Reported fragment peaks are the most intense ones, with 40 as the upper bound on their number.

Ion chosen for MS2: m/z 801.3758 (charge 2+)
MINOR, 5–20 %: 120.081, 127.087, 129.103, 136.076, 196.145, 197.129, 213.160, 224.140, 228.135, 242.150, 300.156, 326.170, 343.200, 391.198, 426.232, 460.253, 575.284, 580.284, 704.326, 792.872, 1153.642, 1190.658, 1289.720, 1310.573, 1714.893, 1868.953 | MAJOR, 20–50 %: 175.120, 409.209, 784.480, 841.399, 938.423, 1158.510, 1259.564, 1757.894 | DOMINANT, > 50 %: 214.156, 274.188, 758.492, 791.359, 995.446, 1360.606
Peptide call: QITTYGFSEDADVR, probability 0.99
Precursor mass error: +0.1 ppm; Precursor neutral mass: 1600.737 Da; Order taken from the database: Q1-I2, A11-D12
Labelled peaks:
imm F: 120.081
imm Y: 136.076
y1: 175.120
a2: 214.156
b2-H2O: 224.140
b2: 242.150
y2: 274.188
b3-NH3: 326.170
b3: 343.200
b4-H2O: 426.232
y4: 460.253
y5: 575.284
y6: 704.326
y7: 791.359
precursor-NH3++: 792.872
y8: 938.423
y9: 995.446
y10: 1158.510
y11: 1259.564
b12-H2O: 1310.573
y12: 1360.606

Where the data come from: The sample is from Enterobacter cloacae. The study tests whether the membrane-permeabilizing enhancer NV716 lets oxadiazolone (OX) and cyclipostin/cyclophostin (CyC) inhibitors act on Enterobacter cloacae. It identifies their protein targets by click-chemistry activity-based protein profiling. Cultures were treated with alkyne probes iBPyneOX or CyC32yne plus NV716, or DMSO plus NV716 as the control. Biotin-clicked proteins were enriched on streptavidin and compared by label-free quantification. The proteins were cleaved with trypsin. The spectra were recorded on Q Exactive Plus. Fragments with a clear isotope pattern were recalculated as singly charged ions.